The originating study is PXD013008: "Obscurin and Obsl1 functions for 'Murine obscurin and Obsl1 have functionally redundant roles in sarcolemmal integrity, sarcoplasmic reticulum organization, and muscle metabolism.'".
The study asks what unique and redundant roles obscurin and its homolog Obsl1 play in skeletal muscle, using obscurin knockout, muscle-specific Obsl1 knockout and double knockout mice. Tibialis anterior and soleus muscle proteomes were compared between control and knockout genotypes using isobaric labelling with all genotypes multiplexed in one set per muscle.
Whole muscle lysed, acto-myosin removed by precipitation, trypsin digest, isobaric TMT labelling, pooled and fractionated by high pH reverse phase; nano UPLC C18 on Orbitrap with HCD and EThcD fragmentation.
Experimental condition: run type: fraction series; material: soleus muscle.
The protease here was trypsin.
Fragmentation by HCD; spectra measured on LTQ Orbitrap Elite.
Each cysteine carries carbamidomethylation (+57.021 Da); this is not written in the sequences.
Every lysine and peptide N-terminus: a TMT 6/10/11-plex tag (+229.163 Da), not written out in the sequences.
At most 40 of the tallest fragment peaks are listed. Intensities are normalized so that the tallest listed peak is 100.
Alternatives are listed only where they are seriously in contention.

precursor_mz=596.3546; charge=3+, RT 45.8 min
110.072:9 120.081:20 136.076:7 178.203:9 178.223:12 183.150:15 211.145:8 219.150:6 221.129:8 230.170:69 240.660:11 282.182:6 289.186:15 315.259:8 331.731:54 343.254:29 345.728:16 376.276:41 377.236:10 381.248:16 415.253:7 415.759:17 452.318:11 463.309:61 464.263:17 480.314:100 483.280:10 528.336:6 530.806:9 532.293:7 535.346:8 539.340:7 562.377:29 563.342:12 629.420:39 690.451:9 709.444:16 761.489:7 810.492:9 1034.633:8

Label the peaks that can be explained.
y1 +K 376.276; y2 +S 463.309; y3 +V 562.377; y4 +F 709.444; y5 +T 810.492; b1 +L 343.254; b2 +H 480.314; b2(2+) 240.660; b3(2+) +P 289.186; b4 +L 690.451; b4(2+) 345.728; b5 +A 761.489; b5(2+) 381.248; b6-H2O(2+) 415.759; b8-H2O(2+) 530.806; a1 315.259; a2 452.318; int(PL-CO) 183.150; int(PL) 211.145; int(PLA) 282.182; immonium H 110.072; immonium F 120.081; intact tag 230.170

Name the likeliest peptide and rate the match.
LHPLASETFVSK
Confidence: 99%